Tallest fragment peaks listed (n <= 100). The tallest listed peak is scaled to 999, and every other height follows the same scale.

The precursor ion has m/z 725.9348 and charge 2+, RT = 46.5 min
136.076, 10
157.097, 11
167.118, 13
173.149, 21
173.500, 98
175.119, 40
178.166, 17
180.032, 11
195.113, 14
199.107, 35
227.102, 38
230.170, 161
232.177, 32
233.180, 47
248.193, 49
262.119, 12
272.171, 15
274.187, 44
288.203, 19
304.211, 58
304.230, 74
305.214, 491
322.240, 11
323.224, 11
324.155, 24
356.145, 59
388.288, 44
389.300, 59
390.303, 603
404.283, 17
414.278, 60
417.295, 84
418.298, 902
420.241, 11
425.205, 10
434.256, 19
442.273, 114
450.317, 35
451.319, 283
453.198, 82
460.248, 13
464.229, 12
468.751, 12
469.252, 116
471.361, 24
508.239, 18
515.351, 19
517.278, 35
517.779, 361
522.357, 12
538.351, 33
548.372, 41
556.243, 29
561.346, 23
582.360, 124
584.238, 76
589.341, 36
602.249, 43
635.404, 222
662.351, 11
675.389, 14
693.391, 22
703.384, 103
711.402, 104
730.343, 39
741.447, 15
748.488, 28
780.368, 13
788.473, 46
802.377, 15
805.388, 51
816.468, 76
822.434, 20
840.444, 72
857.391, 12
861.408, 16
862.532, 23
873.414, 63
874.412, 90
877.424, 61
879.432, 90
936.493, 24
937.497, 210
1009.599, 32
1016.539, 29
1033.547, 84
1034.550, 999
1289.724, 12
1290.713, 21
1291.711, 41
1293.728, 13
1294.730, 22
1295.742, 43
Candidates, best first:
1. [+304.2071]-HFNLPSK[+304.2071], probability 0.90
Elemental formula: C55[13C]14H109N13[15N]4O16 | Theoretical neutral mass: 1449.8589 Da | Share of listed intensity explained: 21% | Bonds covered: 6 of 6 | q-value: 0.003 | From protein: TBC1 domain family member 24 (Tbc1d24, A0A0G2K5B0) | Residues: 490-496 | Observed mass: 1449.855 Da | Residues whose order the peaks leave open: none
Annotated peaks: 451.32 [y1 +K[+304.2071]]; 538.35 [y2 +S]; 635.40 [y3 +P]; 748.49 [y4 +L]; 862.53 [y5 +N]; 1009.60 [y6 +F]; 442.27 [b1 +[+304.2071]-H]; 589.34 [b2 +F]; 703.38 [b3 +N]; 816.47 [b4 +L]; 414.28 [a1]; 561.35 [a2]; 675.39 [a3]; 788.47 [a4]; 305.21 [intact tag]

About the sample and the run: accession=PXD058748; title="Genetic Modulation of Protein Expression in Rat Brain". The sample analysed here came from Rattus norvegicus. The sample: material: whole brain. The digest was prepared with trypsin. Spectra were acquired by HCD fragmentation; the instrument was Orbitrap Fusion.